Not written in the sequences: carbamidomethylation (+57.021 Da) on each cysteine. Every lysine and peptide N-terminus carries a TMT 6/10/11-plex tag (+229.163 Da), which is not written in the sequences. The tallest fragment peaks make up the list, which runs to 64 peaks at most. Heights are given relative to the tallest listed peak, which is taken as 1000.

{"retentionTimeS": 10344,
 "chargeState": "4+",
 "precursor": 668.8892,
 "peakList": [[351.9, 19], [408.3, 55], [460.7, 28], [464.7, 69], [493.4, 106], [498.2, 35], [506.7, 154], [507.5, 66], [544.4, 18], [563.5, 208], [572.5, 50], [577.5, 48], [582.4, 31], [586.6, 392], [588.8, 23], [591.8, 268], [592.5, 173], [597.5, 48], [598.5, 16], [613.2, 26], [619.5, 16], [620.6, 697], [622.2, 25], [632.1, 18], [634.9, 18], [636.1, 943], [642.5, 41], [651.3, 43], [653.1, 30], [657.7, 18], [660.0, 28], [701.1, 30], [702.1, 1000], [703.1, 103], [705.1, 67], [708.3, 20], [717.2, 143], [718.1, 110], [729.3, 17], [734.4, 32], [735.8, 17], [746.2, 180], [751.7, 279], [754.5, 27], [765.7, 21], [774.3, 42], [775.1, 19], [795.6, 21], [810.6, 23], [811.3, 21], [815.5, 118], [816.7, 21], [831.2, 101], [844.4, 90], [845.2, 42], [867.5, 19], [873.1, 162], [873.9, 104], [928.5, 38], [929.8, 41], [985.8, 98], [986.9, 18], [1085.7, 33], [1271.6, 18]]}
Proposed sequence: TAATAGIIGWVYGGIPAFIHAK
Confidence: confident
Competing matches: none
Modified residues: only the fixed ones; Formula: C122[13C]8H200N28[15N]2O30; Share of listed intensity explained: 75%; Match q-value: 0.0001; From protein: Complex I assembly factor TIMMDC1, mitochondrial (TIMMDC1, Q9NPL8); Protein's organism: Homo sapiens; Measured neutral mass: 2671.528 Da; Order not shown by the fragments: T1-I7, P16-K22
Marked peaks:
506.7	y7^2
591.8	y9^2
620.6	y10^2
702.1	y11^2
751.7	y12^2
873.1	y14^2
929.8	y15^2
815.5	b7
928.5	b8
493.4	b9^2
586.6	b10^2
636.1	b11^2
717.2	b12^2
746.2	b13^2
774.3	b14^2
831.2	b15^2
563.5	y8^2 or y13^3
844.4	y5 or y13^2
985.8	y16^2 or b9
816.7	b7 13C

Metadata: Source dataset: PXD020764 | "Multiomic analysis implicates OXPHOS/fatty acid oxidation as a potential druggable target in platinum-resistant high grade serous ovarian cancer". The sample under study is from Homo sapiens. Experimental condition: material: cells; health: high grade serous ovarian cancer; extract: acetyl-lysine peptide enrichment (acetylome); multiplexed conditions: cell line pairs (platinum-sensitive and resistant), carboplatin 8 h, 24 h or vehicle, plus bridge channel. enzyme=trypsin. Recorded with CID fragmentation (instrument: Orbitrap Fusion). Fragments were measured at unit resolution, so match them within 0.5 m/z.